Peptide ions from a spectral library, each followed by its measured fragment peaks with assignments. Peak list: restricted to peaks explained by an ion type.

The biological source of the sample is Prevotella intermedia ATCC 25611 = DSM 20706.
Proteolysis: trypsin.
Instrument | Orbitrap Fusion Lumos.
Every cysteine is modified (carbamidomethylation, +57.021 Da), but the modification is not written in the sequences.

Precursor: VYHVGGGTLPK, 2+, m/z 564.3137
86.096/9 "immonium L/I"
110.071/33 "immonium H"
129.102/26 "y1-H2O"
130.086/7 "y1-NH3"
136.076/25 "immonium Y"
147.113/19 "y1"
209.140/12 "int. HV-CO"
226.155/17 "y2-H2O"
235.144/21 "a2"
237.135/23 "int. HV"
244.166/100 "y2"
301.130/14 "int. YH"
357.250/6 "y3"
382.188/10 "b3-H2O"
400.198/83 "b3"
433.248/93 "y9++"
499.267/17 "b4"
514.781/23 "y10++"
629.362/74 "y7"
728.430/62 "y8"
753.367/10 "b8-H2O"
771.379/13 "b8"
856.471/5 "a9"
865.488/24 "y9"
884.461/13 "b9"
How sure: almost certain, 99%